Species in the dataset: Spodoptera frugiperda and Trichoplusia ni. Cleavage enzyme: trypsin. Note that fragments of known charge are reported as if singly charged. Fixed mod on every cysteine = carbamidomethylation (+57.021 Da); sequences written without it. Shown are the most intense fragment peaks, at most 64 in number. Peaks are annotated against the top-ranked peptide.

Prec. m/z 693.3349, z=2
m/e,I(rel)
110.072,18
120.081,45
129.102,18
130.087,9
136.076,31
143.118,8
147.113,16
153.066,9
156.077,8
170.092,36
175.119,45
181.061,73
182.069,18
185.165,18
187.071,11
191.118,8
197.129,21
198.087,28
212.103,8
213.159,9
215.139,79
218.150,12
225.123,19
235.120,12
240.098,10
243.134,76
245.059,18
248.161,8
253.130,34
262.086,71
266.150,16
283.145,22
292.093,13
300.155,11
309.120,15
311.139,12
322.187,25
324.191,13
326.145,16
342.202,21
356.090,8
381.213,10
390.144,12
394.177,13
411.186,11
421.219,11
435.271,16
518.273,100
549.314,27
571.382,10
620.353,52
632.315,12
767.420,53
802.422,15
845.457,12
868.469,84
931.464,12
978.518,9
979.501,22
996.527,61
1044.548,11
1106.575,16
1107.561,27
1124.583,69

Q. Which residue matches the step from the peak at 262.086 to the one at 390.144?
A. The residue mass of glutamine (Q) is 128.059, which matches the gap of 128.058.

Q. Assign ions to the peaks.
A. 175.119 -> y1 | 322.187 -> y2 | 435.271 -> y3 | 549.314 -> y4 | 620.353 -> y5 | 767.420 -> y6 | 868.469 -> y7 | 996.527 -> y8 | 1124.583 -> y9 | 262.086 -> b2 | 390.144 -> b3 | 978.518 -> y8-H2O | 979.501 -> y8-NH3 | 1106.575 -> y9-H2O | 1107.561 -> y9-NH3 | 198.087 -> b2-CH4SO | 245.059 -> b2-NH3 | 326.145 -> b3-CH4SO | 120.081 -> immonium F

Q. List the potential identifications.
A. NM(+15.99)QQTFANLFR
Conf.: 99%
Not ruled out: none close